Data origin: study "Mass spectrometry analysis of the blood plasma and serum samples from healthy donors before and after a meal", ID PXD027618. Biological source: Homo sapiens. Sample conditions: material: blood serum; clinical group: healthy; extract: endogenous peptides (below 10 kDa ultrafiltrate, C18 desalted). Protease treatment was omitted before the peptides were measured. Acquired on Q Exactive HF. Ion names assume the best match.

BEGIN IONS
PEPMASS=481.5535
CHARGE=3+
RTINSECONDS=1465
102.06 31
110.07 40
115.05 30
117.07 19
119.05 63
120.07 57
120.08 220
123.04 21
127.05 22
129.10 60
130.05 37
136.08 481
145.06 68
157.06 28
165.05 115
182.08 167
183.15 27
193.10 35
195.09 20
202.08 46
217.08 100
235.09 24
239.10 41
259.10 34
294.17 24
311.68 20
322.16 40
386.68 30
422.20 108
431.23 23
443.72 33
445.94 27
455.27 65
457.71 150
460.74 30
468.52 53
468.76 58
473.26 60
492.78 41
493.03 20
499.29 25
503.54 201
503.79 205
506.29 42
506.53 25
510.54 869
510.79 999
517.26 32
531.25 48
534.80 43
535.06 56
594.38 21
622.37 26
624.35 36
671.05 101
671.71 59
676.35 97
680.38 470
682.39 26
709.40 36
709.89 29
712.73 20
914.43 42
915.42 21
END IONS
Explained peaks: 120.07 [y1 +T], 235.09 [y2 +D], 294.17 [b2 +HR], 431.23 [b3 +H], 322.16 [b5(2+) +PD], 386.68 [b6(2+) +E], 422.20 [b7(2+) +A], 914.43 [b8 +A], 457.71 [b8(2+)], 531.25 [b9(2+) +F], 102.06 [y1-18], 217.08 [y2-18], 110.07 [Imm-H], 120.08 [Imm-F]
Call: HRHPDEAAFFDT 99%
Modifications: none
Formula: C64H87N19O20
Precursor mass error: +0.8 ppm
Cleavages seen: 9 of 11
Protein match: Fibrinogen alpha chain (FGA, P02671)
Taxon: Homo sapiens